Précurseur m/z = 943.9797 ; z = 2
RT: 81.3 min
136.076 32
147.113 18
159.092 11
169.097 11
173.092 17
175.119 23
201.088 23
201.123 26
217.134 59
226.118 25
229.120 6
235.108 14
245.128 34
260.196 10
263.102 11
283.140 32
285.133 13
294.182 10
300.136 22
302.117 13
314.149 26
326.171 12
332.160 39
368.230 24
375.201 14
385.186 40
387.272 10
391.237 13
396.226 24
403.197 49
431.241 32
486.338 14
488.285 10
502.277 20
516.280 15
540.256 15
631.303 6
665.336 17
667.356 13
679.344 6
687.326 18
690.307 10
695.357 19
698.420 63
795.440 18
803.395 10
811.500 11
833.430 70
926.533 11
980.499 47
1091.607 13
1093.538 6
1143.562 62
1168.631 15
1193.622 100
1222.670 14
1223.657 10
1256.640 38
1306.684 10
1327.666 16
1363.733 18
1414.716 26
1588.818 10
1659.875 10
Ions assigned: 147.113 is y1+ +K, 294.182 is y2+ +F, 431.241 is y3+ +H, 502.277 is y4+ +A, 665.336 is y5+ +Y, 833.430 is y7+ +PA, 980.499 is y8+ +F, 1143.562 is y9+ +Y, 1256.640 is y10+ +I, 1327.666 is y11+ +A, 1414.716 is y12+ +S, 229.120 is b2+ +DI, 326.171 is b3+ +P, 631.303 is b6+ +FSA, 201.123 is a2+, 314.149 is internal PFS-H2O, 332.160 is internal PFS, 403.197 is internal PFSA, 516.280 is internal PFSAI, 540.256 is internal PAYAH, 679.344 is internal PFSAIY, 687.326 is internal PAYAHF, 136.076 is immonium Y
Possible sequences:
1. DIPFSAIYFPAYAHFK - 99%
Mods: none | Chemical formula: C95H127N19O22 | Calculated monoisotopic mass: 1885.9403 Da | Cleavages seen: 13 of 15 | Species: Dreissena polymorpha | Residues the ladder does not order: D1-I2, P10-A11

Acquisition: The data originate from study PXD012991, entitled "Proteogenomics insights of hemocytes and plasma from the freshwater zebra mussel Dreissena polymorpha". Species of origin: Dreissena polymorpha. Digestion of the proteins employed trypsin. Note that the instrument was Q Exactive.